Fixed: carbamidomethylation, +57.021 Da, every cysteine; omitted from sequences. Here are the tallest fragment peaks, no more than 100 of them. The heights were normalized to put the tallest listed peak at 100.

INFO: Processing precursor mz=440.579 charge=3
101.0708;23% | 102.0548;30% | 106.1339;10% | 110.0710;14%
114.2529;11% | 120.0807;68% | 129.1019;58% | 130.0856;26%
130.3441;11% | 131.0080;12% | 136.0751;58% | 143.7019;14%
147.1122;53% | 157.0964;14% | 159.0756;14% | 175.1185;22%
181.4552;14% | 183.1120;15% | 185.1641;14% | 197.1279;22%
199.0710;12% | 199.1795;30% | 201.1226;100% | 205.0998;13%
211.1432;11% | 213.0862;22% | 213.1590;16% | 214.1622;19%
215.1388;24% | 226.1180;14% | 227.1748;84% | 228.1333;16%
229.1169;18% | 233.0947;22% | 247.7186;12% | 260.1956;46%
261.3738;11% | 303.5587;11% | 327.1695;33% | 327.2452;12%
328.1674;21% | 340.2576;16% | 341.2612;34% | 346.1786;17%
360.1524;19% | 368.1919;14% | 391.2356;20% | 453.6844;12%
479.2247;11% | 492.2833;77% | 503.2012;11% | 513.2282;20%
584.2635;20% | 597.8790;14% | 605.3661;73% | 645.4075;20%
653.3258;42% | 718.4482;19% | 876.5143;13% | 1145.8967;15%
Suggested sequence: VGASESALLTMLK (confidence 99%)
Formula: C57H102N14O19S
Monoisotopic mass: 1318.7166 Da
Matched intensity: 34%
Bonds covered: 9 of 12
Protein match: 60S acidic ribosomal protein P0 (LOC116299765, A0A6P8IEL0)
Protein positions: 167-179
Measured neutral mass: 1318.715 Da
Stretches of unproven order: V1-G2, S4-E5, S6-A7
Fragment assignments: 102.0548 -> imm(E); 129.1019 -> a2; 130.0856 -> y1-17; 147.1122 -> y1; 157.0964 -> b2; 228.1333 -> b3; 260.1956 -> y2; 328.1674 -> internal LTM-18; 346.1786 -> internal LTM; 391.2356 -> y3; 492.2833 -> y4; 513.2282 -> b6-18; 584.2635 -> b7-18; 605.3661 -> y5; 718.4482 -> y6; 876.5143 -> y8

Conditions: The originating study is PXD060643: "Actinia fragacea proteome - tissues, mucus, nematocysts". The sample comes from Actinia fragacea. SDT lysis with sonication (tissues homogenised), FASP with trypsin digestion, C18 desalting; nano-LC-MS/MS on PepMap C18 column, Q Exactive HF, positive mode, data-dependent top-15 acquisition. The sample: material: nematocysts; extract: SDT buffer protein extract, trypsin digest. For digestion, trypsin was used. Run on Q Exactive HF.